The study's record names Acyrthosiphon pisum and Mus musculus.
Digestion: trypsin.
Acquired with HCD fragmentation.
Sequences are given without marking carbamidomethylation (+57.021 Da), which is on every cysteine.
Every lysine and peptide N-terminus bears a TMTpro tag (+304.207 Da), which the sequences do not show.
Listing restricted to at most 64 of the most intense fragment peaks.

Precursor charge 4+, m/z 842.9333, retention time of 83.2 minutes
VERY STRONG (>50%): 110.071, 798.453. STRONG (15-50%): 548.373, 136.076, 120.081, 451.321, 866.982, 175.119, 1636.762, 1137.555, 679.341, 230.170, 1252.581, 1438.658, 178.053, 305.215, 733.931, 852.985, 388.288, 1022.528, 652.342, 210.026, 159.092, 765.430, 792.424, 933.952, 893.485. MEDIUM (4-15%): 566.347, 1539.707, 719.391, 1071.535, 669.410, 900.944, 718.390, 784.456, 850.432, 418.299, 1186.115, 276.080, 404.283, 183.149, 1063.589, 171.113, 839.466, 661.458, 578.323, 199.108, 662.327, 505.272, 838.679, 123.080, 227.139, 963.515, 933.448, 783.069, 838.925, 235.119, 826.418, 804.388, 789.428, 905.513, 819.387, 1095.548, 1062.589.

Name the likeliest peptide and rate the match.
1. VCDLLKEEHPTWDDEQLFQTTR (prob. 99%)

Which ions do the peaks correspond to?
immonium H	110.071
immonium F	120.081
immonium W	159.092
int. PT-28	171.113
y1	175.119
int. PT	199.108
int. HP	235.119
whole tag	305.215
b1	404.283
y4	505.272
b9^3	578.323
y5	652.342
b6^2	669.410
b3	679.341
b7^2	733.931
y6	765.430
b14^3	783.069
b4	792.424
b8^2	798.453
parent-17^4	838.679
parent-17^4 isotope	838.925
b9^2	866.982
y7	893.485
b5	905.513
y8	1022.528
y9	1137.555
y10	1252.581
y11	1438.658
y12	1539.707
y13	1636.762

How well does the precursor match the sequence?
Referenced to the computed m/z of 842.9324, the error is +1.1 ppm.